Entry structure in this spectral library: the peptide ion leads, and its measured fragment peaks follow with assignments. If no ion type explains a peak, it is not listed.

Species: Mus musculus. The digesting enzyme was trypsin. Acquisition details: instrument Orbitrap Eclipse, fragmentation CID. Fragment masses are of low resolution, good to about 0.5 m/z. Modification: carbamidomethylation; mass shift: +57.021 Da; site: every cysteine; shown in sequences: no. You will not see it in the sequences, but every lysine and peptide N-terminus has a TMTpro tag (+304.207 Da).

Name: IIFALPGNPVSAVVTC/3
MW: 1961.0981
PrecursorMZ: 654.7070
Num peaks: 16
280.15 42 y2
375.59 10 b4²⁺
379.30 21 y3
431.98 15 b5²⁺
636.54 4 y6
734.08 35 b12-H2O²⁺
743.02 4 b12²⁺
749.60 16 b4
750.41 9 b4 isotope
792.77 100 b13²⁺
841.98 57 b14²⁺
862.68 67 b5
863.77 37 b5 isotope
892.86 28 b15²⁺
1100.50 20 y11
1101.53 15 y11 isotope
Confidence in the match: high